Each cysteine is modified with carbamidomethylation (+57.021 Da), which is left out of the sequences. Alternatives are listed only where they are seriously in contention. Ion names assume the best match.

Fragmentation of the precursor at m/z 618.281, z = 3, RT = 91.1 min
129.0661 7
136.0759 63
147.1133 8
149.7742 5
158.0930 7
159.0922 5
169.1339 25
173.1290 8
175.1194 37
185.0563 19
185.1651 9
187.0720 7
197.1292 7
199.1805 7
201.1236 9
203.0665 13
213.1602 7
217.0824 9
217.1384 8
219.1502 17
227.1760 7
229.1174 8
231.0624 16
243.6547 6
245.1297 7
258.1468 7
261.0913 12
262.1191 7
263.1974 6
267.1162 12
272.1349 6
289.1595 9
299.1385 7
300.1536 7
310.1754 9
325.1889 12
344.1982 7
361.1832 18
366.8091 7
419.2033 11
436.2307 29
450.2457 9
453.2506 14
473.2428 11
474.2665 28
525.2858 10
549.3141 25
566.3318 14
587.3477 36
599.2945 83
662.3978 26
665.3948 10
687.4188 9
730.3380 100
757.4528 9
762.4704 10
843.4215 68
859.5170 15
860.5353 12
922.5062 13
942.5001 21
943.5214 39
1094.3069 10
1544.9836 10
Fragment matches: 175.1194: y(1) +R; 289.1595: y(2) +N; 436.2307: y(3) +F; 599.2945: y(4) +Y; 300.1536: y(4)++; 730.3380: y(5) +M; 843.4215: y(6) +L; 942.5001: y(7) +V; 231.0624: b(2) +DD; 158.0930: y(1)-NH3; 272.1349: y(2)-NH3; 419.2033: y(3)-NH3; 203.0665: a(2); 173.1290: internal SL-CO; 185.1651: internal VL-CO; 201.1236: internal SL; 213.1602: internal VL; 217.0824: internal ES; 258.1468: internal SLG; 261.0913: internal ME; 262.1191: internal FN; 136.0759: immonium Y
Interpretation: DDMESLGYVLMYFNR
Probability correct: 99%
Modified residues: none | Formula: C82H121N19O26S2 | Calculated mass: 1851.8172 Da | Intensity explained: 50% | Residues the ladder does not order: M3-Y8

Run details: Digestion was done with trypsin. The fragments were produced by HCD.